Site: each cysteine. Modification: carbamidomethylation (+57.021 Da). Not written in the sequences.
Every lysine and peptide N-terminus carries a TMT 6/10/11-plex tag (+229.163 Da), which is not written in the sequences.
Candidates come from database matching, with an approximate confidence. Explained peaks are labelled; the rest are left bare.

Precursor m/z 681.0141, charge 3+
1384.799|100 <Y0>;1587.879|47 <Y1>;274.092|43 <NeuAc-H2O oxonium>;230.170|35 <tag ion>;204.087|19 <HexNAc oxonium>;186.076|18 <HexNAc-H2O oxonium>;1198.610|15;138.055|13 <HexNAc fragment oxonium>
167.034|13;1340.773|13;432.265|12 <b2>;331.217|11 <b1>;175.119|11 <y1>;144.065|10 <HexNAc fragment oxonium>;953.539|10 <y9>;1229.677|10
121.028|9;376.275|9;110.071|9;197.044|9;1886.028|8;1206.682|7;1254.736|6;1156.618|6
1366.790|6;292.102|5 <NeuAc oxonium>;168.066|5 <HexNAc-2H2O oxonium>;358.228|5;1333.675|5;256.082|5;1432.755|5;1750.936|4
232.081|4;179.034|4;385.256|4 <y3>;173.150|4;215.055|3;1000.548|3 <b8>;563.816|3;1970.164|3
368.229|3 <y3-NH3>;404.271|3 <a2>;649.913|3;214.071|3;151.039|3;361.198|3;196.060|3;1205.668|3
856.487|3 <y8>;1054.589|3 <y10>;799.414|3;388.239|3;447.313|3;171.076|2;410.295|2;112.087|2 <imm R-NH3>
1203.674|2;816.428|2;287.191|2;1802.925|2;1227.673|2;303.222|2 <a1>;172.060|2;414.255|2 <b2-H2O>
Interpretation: TTPPTTATPIR with O-linked sugar of composition HexNAc1Hex1NeuAc1 (+656.228 Da) (unlocalised) (fairly confident)

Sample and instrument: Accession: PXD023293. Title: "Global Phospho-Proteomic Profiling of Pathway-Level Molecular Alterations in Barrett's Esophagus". The sample material stems from Homo sapiens. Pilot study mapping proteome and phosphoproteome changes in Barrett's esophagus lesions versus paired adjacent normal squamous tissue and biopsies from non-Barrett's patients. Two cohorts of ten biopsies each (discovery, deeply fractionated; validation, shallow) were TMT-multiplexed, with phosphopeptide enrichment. Recorded for this sample: material: esophageal biopsy; multiplexed: Barrett's esophagus, paired adjacent normal and non-Barrett's control biopsies. Enzymatic digestion was performed using trypsin. Run on Q Exactive HF-X. Note that fragments of known charge are reported as if singly charged.